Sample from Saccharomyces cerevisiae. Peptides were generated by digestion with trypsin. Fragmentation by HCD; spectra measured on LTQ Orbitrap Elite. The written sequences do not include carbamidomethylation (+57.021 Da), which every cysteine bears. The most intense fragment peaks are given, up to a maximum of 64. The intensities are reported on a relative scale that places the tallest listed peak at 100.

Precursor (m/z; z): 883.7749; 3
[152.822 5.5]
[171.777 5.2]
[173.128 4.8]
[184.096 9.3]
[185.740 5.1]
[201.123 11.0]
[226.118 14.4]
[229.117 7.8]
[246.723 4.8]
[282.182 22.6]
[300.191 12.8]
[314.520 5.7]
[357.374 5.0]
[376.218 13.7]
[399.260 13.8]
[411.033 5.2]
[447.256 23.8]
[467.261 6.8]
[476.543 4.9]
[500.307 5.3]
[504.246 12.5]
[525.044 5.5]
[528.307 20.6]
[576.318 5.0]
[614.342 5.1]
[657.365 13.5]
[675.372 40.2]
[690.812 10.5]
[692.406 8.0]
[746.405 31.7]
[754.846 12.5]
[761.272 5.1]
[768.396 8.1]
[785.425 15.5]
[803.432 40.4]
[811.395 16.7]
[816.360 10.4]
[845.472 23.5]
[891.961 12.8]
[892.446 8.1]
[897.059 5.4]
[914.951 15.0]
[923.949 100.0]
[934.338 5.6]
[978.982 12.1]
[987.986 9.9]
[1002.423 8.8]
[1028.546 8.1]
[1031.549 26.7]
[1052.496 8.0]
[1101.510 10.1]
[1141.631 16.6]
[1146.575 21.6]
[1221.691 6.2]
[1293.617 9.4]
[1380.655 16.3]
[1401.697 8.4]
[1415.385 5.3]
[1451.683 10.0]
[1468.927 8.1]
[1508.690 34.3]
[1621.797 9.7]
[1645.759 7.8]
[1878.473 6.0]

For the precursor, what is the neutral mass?
It is 2648.303 Da, since (m/z − 1.00728) × 3 gives that value.

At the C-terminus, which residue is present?
That is lysine (K).

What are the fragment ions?
923.949 is y(17)++, 803.432 is b(7), 675.372 is b(6), 1508.690 is y(14), 746.405 is y(6), 1031.549 is y(9), 447.256 is y(4), 845.472 is y(7), 282.182 is b(3)-H2O, 1146.575 is y(10), 528.307 is b(5), 811.395 is y(15)++, 1141.631 is b(10), 1380.655 is y(12), 785.425 is b(7)-H2O, 914.951 is y(17)-H2O++, 226.118 is int. QP, 399.260 is b(4), 376.218 is y(3), 657.365 is b(6)-H2O, 300.191 is b(3), 504.246 is int. VEFQ, 754.846 is y(14)++, 978.982 is y(18)-H2O++, 201.123 is b(2), 690.812 is y(12)++, 1451.683 is y(13), 987.986 is y(18)++, 1621.797 is y(15), 1293.617 is y(11), 1028.546 is b(9), 1052.496 is y(19)-H2O++, 229.117 is int. VE, 467.261 is int. QPQI, 500.307 is a(5), 173.128 is a(2)

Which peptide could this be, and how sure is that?
VTVVEFQPQIGASM[Oxidation]DGEVAK[Succinyl]ATQK
Match probability: 99%
Could also be: none

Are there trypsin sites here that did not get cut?
It has none.

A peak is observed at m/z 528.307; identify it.
That's b(5) at m/z 528.307, in other words the first 5 residues (VTVVE), charge 1+.

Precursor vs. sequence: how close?
With a calculated m/z of 883.7741, the error comes to +1.0 ppm.

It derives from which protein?
Dihydrolipoyl dehydrogenase, mitochondrial (LPD1, P09624), residues 230 to 253.